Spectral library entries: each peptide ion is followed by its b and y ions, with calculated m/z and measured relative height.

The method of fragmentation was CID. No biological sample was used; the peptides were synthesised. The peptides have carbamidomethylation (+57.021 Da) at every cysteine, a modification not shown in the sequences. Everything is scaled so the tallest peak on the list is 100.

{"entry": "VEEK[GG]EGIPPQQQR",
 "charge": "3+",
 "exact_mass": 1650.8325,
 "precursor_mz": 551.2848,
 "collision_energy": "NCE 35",
 "peakList": [[229.118, 1, "b2"], [328.677, 3, "y5++"], [377.204, 100, "y6++"], [450.227, 12, "b7++"], [498.753, 3, "b8++"], [526.778, 1, "y9++"], [656.347, 5, "y5"], [712.368, 4, "y11++"], [753.400, 15, "y6"], [776.889, 1, "y12++"], [899.447, 24, "b7"]]}

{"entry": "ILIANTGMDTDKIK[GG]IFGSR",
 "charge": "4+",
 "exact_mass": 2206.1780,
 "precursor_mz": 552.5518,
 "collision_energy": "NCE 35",
 "peakList": [[227.175, 8, "b2"], [319.172, 2, "y3"], [340.259, 2, "b3"], [411.297, 3, "b4"], [466.241, 5, "y4"], [467.777, 2, "y7++"], [508.933, 1, "y12+++"], [525.340, 2, "b5"], [527.940, 1, "y13+++"], [531.825, 1, "y8++"], [543.627, 4, "b14+++"], [579.325, 2, "y5"], [581.322, 1, "b15+++"], [589.338, 3, "y9++"], [599.637, 4, "y15+++"], [623.316, 13, "y16+++"], [630.345, 1, "b16+++"], [639.862, 5, "y10++"], [649.352, 2, "b17+++"], [661.011, 100, "y17+++"], [683.409, 2, "b7"], [693.869, 1, "b13++"], [697.375, 12, "y11++"], [698.705, 5, "y18+++"], [762.896, 5, "y12++"], [791.406, 2, "y13++"], [841.930, 1, "y14++"], [898.952, 2, "y15++"]]}

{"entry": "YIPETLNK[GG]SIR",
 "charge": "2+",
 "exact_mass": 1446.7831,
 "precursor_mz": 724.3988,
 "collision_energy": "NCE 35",
 "peakList": [[375.235, 1, "y3"], [586.325, 100, "y9++"], [617.373, 1, "y4"], [731.416, 2, "y5"], [844.500, 1, "y6"], [945.548, 3, "y7"], [1171.643, 6, "y9"]]}

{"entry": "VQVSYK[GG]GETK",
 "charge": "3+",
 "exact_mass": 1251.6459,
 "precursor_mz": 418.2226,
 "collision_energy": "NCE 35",
 "peakList": [[147.113, 2, "y1"], [228.134, 35, "b2"], [248.160, 19, "y2"], [327.203, 12, "b3"], [338.685, 14, "y5++"], [377.203, 1, "y3"], [410.222, 11, "b6++"], [434.225, 39, "y4"], [463.733, 20, "y7++"], [503.254, 6, "b8++"], [513.267, 100, "y8++"], [553.777, 4, "b9++"], [577.298, 13, "b5"], [676.362, 2, "y5"], [839.426, 3, "y6"]]}

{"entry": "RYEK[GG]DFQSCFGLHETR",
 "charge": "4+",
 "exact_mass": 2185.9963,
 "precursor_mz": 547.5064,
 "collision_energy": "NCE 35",
 "peakList": [[175.119, 2, "y1"], [271.638, 10, "y4++"], [276.167, 25, "y2"], [318.487, 1, "b6+++"], [320.172, 6, "b2"], [328.180, 2, "y5++"], [340.496, 3, "y8+++"], [346.180, 9, "b4++"], [356.690, 7, "y6++"], [361.174, 2, "b7+++"], [369.506, 2, "y9+++"], [390.184, 2, "b8+++"], [403.693, 12, "b5++"], [405.209, 14, "y3"], [412.193, 2, "y10+++"], [430.225, 12, "y7++"], [443.528, 1, "b9+++"], [449.214, 32, "b3"], [461.215, 32, "y11+++"], [477.227, 29, "b6++"], [492.551, 2, "b10+++"], [499.558, 3, "y12+++"], [510.240, 34, "y8++"], [553.756, 100, "y9++"], [580.270, 12, "y13+++"], [584.773, 4, "b8++"], [594.939, 7, "b13+++"], [617.785, 38, "y10++"], [623.285, 1, "y14+++"], [637.953, 11, "b14+++"], [655.352, 5, "y5"], [664.788, 4, "b9++"], [671.635, 3, "b15+++"], [677.639, 4, "y15+++"], [691.352, 33, "b4"], [712.374, 14, "y6"], [738.322, 2, "b10++"], [748.833, 26, "y12++"], [766.833, 4, "b11++"], [806.379, 22, "b5"], [823.375, 3, "b12++"], [859.442, 10, "y7"], [953.448, 3, "b6"], [1019.473, 2, "y8"], [1106.505, 2, "y9"]]}

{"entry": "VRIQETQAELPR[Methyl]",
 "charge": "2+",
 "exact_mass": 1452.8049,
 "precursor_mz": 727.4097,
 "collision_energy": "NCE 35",
 "peakList": [[256.177, 9, "b2"], [286.187, 16, "y2"], [369.261, 4, "b3"], [399.271, 42, "y3"], [414.732, 1, "y7++"], [428.238, 2, "b7++"], [463.756, 5, "b8++"], [479.254, 3, "y8++"], [497.319, 9, "b4"], [528.314, 12, "y4"], [543.283, 5, "y9++"], [584.820, 7, "b10++"], [599.351, 19, "y5"], [626.362, 37, "b5"], [633.346, 4, "b11++"], [677.875, 8, "y11++"], [828.457, 46, "y7"], [855.468, 10, "b7"], [926.505, 9, "b8"], [957.500, 15, "y8"], [1055.548, 100, "b9"], [1085.559, 12, "y9"], [1168.632, 67, "b10"], [1198.643, 30, "y10"], [1265.685, 22, "b11"]]}

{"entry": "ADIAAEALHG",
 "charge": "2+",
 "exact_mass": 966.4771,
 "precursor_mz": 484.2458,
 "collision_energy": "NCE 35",
 "peakList": [[187.071, 9, "b2"], [213.098, 14, "y2"], [299.153, 3, "y6++"], [300.155, 34, "b3"], [326.182, 22, "y3"], [371.193, 43, "b4"], [391.214, 53, "y8++"], [397.219, 31, "y4"], [442.230, 35, "b5"], [446.730, 47, "b9++"], [448.727, 5, "y9++"], [526.262, 48, "y5"], [571.272, 18, "b6"], [597.299, 100, "y6"], [642.309, 15, "b7"], [668.336, 92, "y7"], [755.393, 18, "b8"], [781.420, 24, "y8"]]}

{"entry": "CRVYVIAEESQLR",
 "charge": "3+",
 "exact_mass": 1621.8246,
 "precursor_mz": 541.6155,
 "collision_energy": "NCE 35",
 "peakList": [[175.119, 11, "y1"], [288.203, 50, "y2"], [290.139, 2, "b4++"], [316.672, 1, "y5++"], [317.139, 2, "b2"], [339.673, 9, "b5++"], [381.193, 10, "y6++"], [396.215, 43, "b6++"], [416.207, 54, "b3"], [431.734, 73, "b7++"], [473.254, 18, "y8++"], [496.255, 97, "b8++"], [503.294, 69, "y4"], [522.788, 12, "y9++"], [560.776, 83, "b9++"], [579.271, 5, "b4"], [604.320, 48, "y10++"], [632.336, 56, "y5"], [668.322, 100, "b11++"], [678.339, 41, "b5"], [724.864, 77, "b12++"], [731.904, 1, "y12++"], [761.379, 58, "y6"], [791.423, 46, "b6"], [832.416, 34, "y7"], [862.460, 21, "b7"], [945.500, 3, "y8"], [991.503, 5, "b8"]]}

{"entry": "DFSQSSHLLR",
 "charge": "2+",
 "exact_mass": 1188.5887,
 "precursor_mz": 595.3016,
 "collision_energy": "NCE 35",
 "peakList": [[175.119, 7, "y1"], [263.103, 18, "b2"], [288.203, 21, "y2"], [350.135, 7, "b3"], [356.709, 3, "y6++"], [401.287, 32, "y3"], [420.738, 10, "y7++"], [464.254, 100, "y8++"], [478.193, 4, "b4"], [508.246, 5, "b9++"], [537.788, 78, "y9++"], [538.346, 65, "y4"], [565.225, 14, "b5"], [625.378, 34, "y5"], [652.257, 7, "b6"], [712.410, 71, "y6"], [789.316, 16, "b7"], [840.469, 28, "y7"], [902.400, 21, "b8"], [927.501, 41, "y8"], [1015.484, 27, "b9"]]}